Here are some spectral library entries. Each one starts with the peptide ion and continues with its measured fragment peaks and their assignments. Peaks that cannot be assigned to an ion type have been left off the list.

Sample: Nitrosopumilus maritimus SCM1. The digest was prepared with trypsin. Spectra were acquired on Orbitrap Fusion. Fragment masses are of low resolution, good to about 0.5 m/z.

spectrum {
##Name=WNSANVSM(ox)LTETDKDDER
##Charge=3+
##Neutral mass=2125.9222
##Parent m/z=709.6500
#m/z	intensidade [%]	atribuição
157.16	18.46	y1-H2O
159.09	100.00	imm(W)
175.10	29.74	y1
273.18	18.54	a2
284.08	66.94	b2-NH3
301.18	16.52	b2
304.23	49.93	y2
388.13	22.78	b3
534.32	17.40	y4
662.37	28.08	y5
728.35	34.59	y12 2+
777.36	20.68	y6
834.68	48.32	y14 2+
860.43	18.60	y7-H2O
870.43	21.00	y15 2+
889.31	16.93	b8-NH3
913.94	43.53	y16 2+
970.95	17.59	y17 2+
1108.57	32.42	y9
}
ID confidence: 99%

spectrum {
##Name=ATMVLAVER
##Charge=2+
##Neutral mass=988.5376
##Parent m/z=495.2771
#m/z	intensidade [%]	atribuição
104.07	32.64	imm(M)
145.12	14.29	a2
155.08	6.46	b2-H2O
157.13	8.82	y1-H2O
173.14	40.31	b2
175.16	18.31	y1
286.15	39.97	b3-H2O
304.15	12.74	b3 or y2
375.24	6.41	a4
403.28	20.80	y3 or b4
474.34	45.21	y4
475.36	12.72	y4 M+1
587.44	100.00	y5
588.44	29.71	y5 M+1
658.49	4.73	a7
686.53	56.88	y6
687.44	22.49	y6 M+1
817.51	41.48	y7
818.52	18.20	y7 M+1
}
ID confidence: 99%